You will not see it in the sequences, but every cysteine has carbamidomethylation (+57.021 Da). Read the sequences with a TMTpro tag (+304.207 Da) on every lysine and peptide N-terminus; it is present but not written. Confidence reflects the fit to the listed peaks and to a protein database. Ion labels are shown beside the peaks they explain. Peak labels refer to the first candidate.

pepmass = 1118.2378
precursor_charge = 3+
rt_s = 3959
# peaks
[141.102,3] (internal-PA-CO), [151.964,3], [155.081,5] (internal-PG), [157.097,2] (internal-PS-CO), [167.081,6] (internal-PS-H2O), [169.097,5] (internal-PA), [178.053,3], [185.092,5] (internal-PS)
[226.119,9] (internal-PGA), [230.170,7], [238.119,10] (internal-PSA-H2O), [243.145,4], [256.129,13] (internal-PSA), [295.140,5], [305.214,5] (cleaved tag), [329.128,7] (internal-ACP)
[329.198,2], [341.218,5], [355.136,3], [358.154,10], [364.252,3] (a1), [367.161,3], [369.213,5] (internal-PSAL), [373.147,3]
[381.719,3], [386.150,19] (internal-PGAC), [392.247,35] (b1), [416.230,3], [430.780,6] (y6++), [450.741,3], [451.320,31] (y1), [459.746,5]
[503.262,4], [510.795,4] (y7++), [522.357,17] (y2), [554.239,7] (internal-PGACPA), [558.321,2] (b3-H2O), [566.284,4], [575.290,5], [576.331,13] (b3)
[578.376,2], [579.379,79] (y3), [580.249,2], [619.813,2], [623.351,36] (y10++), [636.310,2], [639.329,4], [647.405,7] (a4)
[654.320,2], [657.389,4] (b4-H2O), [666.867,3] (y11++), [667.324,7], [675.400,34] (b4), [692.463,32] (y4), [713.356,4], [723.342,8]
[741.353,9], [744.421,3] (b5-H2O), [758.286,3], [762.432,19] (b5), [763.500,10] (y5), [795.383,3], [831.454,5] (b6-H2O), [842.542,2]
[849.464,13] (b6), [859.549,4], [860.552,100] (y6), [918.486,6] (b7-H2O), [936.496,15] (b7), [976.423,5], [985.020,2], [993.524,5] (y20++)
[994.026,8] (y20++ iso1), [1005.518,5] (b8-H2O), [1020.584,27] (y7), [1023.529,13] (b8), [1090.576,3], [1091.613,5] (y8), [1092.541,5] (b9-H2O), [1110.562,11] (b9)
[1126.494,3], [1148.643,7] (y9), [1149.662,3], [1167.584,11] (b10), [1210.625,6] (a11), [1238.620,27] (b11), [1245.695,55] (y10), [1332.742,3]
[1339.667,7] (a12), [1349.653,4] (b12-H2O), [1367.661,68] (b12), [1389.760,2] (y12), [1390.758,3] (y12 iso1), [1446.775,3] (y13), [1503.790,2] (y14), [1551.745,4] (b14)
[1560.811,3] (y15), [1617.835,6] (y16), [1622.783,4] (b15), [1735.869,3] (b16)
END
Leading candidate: SPSVSSSSSGAEPSALGGGGGSPGACPALGAK [0.99]
Modifications: only the fixed ones
Chemical formula: C127[13C]14H232N36[15N]4O51S
Calculated mass: 3351.6862 Da
Share of listed intensity explained: 85%
Backbone bonds with an ion: 29 of 31
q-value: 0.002
Protein match: Reticulon-3 (Rtn3, Q9ES97)
Residues: 10-41
Taxon: Mus musculus
Specificity: one end was not made by the enzyme
Order not shown by the fragments: P2-S3, P13-S14

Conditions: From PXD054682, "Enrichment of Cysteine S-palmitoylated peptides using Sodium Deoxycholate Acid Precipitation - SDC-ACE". The study's record names Acyrthosiphon pisum and Mus musculus. Recorded for this sample: material: tissue membrane protein fraction (pooled TMT mix of six tissues); tmt channels: kidney, heart, brain, liver, brown adipose tissue, white adipose tissue (2 replicates each), tissue mixture; extract: SDC-ACE enriched de-palmitoylated peptides; method: TMTpro labelling, high pH RP fractionation, Orbitrap Exploris 480, HCD; fraction: high pH fraction 04. Cleaved with trypsin. The peptide ions were fragmented by HCD.